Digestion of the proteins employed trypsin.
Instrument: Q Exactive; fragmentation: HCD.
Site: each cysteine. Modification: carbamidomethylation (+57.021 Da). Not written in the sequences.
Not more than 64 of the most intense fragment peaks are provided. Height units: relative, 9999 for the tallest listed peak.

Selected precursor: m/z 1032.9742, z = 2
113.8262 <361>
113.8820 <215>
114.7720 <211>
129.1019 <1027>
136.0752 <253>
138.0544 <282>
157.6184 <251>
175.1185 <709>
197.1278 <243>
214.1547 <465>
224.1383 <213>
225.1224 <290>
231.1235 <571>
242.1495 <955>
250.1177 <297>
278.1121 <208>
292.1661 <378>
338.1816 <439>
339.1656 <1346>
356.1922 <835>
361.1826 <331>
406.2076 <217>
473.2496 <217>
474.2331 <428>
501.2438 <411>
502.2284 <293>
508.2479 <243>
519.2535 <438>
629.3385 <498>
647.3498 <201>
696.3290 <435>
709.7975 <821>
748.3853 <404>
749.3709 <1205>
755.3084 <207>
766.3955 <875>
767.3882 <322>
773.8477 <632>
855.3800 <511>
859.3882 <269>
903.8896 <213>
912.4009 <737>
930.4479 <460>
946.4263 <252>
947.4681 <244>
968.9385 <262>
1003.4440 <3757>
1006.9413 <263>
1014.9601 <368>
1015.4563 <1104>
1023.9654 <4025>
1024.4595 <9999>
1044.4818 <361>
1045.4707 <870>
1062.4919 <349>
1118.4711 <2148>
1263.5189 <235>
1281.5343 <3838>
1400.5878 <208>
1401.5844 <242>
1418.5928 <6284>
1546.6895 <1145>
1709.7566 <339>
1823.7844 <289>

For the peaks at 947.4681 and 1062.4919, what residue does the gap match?
The separation is 115.0238, consistent with aspartate (D) at residue mass 115.0269.

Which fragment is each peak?
- 175.1185: y1 +R
- 361.1826: y3 +GE
- 508.2479: y4 +F
- 696.3290: y6 +ST
- 859.3882: y7 +Y
- 946.4263: y8 +S
- 1003.4440: y9 +G
- 502.2284: y9^2
- 1118.4711: y10 +D
- 1281.5343: y11 +Y
- 1418.5928: y12 +H
- 709.7975: y12^2
- 1546.6895: y13 +K
- 773.8477: y13^2
- 1709.7566: y14 +Y
- 855.3800: y14^2
- 1823.7844: y15 +N
- 912.4009: y15^2
- 968.9385: y16^2 +L
- 242.1495: b2 +QL
- 356.1922: b3 +N
- 519.2535: b4 +Y
- 647.3498: b5 +K
- 947.4681: b7 +HY
- 1062.4919: b8 +D
- 1263.5189: y11-18
- 1400.5878: y12-18
- 903.8896: y15-17^2
- 224.1383: b2-18
- 225.1224: b2-17
- 338.1816: b3-18
- 339.1656: b3-17
- 501.2438: b4-18
- 629.3385: b5-18
- 766.3955: b6-18
- 767.3882: b6-17
- 930.4479: b7-17
- 1044.4818: b8-18
- 1045.4707: b8-17
- 214.1547: a2
- 1023.9654: precursor-18^2
- 1024.4595: precursor-17^2
- 250.1177: int NY-28
- 278.1121: int NY
- 292.1661: int YK
- 406.2076: int NYK
- 136.0752: imm(Y)
- 1401.5844: y12-18 isotope

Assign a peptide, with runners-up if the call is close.
QLNYKHYDGSYSTFGER
Match probability: 0.99

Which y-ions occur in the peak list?
y1, y3, y4, y6, y7, y8, y9, y10, y11, y12, y13, y14, y15 and y16.